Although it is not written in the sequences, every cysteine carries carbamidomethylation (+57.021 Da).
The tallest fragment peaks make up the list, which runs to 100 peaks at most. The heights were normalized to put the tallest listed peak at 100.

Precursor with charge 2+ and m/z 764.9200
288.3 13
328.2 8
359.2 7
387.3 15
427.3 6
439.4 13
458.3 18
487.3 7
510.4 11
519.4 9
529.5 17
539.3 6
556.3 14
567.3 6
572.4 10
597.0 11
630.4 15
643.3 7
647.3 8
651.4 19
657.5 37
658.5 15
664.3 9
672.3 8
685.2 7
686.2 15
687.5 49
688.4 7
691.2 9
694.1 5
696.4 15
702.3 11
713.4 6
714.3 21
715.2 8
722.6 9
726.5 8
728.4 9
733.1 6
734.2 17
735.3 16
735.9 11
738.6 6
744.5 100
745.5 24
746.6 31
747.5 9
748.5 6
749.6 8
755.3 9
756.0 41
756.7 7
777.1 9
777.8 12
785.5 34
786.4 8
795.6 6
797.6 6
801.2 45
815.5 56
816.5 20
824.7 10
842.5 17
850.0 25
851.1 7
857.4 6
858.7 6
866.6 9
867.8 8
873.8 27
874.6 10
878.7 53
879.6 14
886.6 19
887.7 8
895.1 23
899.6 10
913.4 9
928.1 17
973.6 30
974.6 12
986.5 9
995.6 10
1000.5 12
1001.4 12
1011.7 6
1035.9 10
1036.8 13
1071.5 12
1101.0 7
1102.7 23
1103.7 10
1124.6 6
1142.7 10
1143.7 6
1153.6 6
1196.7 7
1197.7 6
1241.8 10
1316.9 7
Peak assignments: 288.3 (y2), 387.3 (y3), 458.3 (y4), 529.5 (y5), 630.4 (y6), 687.5 (y7), 744.5 (y8), 815.5 (y9), 886.6 (y10), 973.6 (y11), 487.3 (y11²⁺), 1102.7 (y12), 1316.9 (y14), 328.2 (b3), 427.3 (b4), 556.3 (b5), 643.3 (b6), 714.3 (b7), 785.5 (b8), 842.5 (b9), 899.6 (b10), 1000.5 (b11), 1071.5 (b12), 1142.7 (b13), 1241.8 (b14), 726.5 (y8-H2O), 797.6 (y9-H2O), 539.3 (b5-NH3), 696.4 (b7-H2O), 1124.6 (b13-H2O), 756.0 (p-H2O²⁺), 688.4 (y7 M+1), 715.2 (b7 M+1), 745.5 (y8 M+1), 786.4 (b8 M+1), 816.5 (y9 M+1), 887.7 (y10 M+1), 974.6 (y11 M+1), 1103.7 (y12 M+1), 1143.7 (b13 M+1)
Proposed sequence: VLDVESAAGGTAAVLR
Match probability: 0.99
Other candidates: none in contention
Mods: none; Elemental formula: C65H113N19O23; Error: -0.1 ppm; Share of listed intensity explained: 49%; Protein: Pyrrolo-quinoline quinone repeat domain-containing protein (CHLRE_01g017600v5, A0A2K3E5U2); Position in protein: 976-991; Protein's organism: Chlamydomonas reinhardtii; Order not shown by the fragments: V1-L2, L15-R16

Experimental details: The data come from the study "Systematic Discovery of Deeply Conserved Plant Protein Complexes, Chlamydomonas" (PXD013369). Organism(s): Chlamydomonas reinhardtii. Protein cleavage by trypsin. Fragment tolerance: 0.5 m/z.